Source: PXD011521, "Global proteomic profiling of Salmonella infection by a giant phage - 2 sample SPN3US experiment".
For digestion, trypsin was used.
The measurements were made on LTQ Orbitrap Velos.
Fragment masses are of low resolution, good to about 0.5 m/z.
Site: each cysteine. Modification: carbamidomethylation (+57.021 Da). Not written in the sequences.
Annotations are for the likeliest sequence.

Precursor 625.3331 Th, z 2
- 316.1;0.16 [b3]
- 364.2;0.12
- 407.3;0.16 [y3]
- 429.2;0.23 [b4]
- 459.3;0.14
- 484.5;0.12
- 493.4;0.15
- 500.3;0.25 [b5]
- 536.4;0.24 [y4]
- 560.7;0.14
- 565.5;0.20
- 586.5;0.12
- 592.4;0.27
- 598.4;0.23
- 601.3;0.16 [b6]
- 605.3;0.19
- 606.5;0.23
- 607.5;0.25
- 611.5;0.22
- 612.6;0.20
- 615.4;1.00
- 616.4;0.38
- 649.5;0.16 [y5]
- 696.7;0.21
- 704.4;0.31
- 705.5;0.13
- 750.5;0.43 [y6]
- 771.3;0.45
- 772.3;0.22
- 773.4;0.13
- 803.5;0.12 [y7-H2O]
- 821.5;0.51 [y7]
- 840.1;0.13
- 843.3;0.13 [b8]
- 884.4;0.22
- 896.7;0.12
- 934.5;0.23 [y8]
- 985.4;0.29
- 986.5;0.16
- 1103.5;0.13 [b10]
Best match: DAELATIEFLK
Probability correct: 0.50
Not ruled out: DAELATLEFLK, 0.50